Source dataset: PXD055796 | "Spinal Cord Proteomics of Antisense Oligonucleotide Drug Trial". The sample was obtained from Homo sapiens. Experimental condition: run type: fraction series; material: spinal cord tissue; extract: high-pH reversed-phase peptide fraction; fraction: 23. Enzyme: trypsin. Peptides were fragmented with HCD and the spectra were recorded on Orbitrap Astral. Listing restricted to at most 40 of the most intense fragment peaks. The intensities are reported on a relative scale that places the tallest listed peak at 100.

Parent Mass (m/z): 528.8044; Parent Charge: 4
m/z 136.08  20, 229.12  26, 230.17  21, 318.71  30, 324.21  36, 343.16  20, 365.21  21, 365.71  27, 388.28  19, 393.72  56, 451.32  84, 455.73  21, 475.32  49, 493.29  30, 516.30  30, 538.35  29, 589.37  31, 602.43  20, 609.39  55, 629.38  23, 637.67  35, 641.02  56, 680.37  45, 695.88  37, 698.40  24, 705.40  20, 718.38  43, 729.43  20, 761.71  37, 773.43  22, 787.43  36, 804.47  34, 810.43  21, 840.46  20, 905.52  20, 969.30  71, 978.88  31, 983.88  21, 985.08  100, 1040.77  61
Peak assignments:
mz,ion
451.32,y1
538.35,y2
609.39,y3
475.32,b2
589.37,b3
804.47,b6
810.43,y13-H2O(2+)
729.43,b5-H2O
787.43,b6-NH3
343.16,LDN internal
Best match: [TMTpro]-IGNTGGMLDNILASK[TMTpro] (prob. 90%)
Modified residues: a TMTpro tag on the N-terminus and a TMTpro tag on K15; Molecular formula: C79[13C]14H160N20[15N]4O28S; Share of listed intensity explained: 27%; Cleavages seen: 6 of 14; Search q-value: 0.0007; Protein: ATP-citrate synthase (ACLY, P53396); Organism: Homo sapiens